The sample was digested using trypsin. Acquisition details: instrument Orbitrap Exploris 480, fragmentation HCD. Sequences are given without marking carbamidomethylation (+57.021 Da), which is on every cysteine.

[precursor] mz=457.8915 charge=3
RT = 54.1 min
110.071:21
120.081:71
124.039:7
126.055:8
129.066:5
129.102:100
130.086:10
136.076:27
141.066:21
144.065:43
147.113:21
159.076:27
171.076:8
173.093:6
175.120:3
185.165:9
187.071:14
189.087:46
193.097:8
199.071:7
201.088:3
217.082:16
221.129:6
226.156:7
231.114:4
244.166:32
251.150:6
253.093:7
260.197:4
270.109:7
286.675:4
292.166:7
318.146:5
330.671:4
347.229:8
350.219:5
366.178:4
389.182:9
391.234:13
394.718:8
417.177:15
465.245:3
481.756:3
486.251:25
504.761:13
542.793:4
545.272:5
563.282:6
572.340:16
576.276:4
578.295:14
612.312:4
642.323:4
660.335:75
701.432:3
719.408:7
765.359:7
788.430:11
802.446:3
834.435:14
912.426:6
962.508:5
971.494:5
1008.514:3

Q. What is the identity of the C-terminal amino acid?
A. Lysine, written K.

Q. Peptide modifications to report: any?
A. None.

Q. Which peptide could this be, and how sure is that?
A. DTFGYKPGDFPK (99%)

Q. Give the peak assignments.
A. Imm-F = 120.081; y1-H2O = 129.102; y1-NH3 = 130.086; Imm-Y = 136.076; y1 = 147.113; a2 = 189.087; b2-H2O = 199.071; b2 = 217.082; y2-H2O = 226.156; y2 = 244.166; int PGD = 270.109; int YK = 292.166; y6++ = 330.671; y3 = 391.234; y7++ = 394.718; int PGDF = 417.177; y9++ = 504.761; y5-H2O = 545.272; y5 = 563.282; y10++ = 578.295; y6-H2O = 642.323; y6 = 660.335; y7 = 788.430; y9 = 1008.514
Likely interfering peptide: GEVLHDFPQSLK [z=3] - b2 = 187.071; y2 = 260.197; y3 = 347.229; y5 = 572.340; y6 = 719.408; y7 = 834.435; y8 = 971.494